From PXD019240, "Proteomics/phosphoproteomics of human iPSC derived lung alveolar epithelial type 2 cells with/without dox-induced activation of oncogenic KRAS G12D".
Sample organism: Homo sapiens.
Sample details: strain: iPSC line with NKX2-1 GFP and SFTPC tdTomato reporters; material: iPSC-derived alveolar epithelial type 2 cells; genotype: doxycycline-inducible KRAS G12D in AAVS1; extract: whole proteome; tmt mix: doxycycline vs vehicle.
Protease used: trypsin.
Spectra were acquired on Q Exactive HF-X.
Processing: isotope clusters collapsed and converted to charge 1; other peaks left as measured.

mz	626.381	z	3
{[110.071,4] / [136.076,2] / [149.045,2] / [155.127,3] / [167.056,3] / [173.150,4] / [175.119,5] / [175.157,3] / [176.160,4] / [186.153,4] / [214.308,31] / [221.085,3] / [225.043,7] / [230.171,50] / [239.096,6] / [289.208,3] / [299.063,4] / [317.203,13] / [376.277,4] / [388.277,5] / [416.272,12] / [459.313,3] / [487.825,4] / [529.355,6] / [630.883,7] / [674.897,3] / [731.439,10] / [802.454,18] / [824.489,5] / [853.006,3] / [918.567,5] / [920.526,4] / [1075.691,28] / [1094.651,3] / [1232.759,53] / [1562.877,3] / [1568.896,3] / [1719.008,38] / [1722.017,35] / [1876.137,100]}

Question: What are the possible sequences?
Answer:
1. [+229.1629]-SVLGTDTK[+229.1629]PGSK[+229.1629] | 0.99

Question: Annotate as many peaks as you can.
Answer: 230.17 = tag ion, 289.21 = a1, 317.20 = b1, 376.28 = y1, 388.28 = a2, 416.27 = b2, 487.83 = y5++, 529.36 = b3, 630.88 = b8++, 674.90 = y9++, 731.44 = y10++, 802.45 = b6, 1075.69 = y6

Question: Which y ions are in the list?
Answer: y1, y5, y6, y9 and y10.

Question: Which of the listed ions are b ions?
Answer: b1, b2, b3, b6 and b8.

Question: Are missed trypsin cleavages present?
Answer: Count: 0.

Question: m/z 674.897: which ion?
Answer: The annotation at m/z 674.897 is y9++, which stands for the last 9 residues (GTDTKPGSK), charge 2+.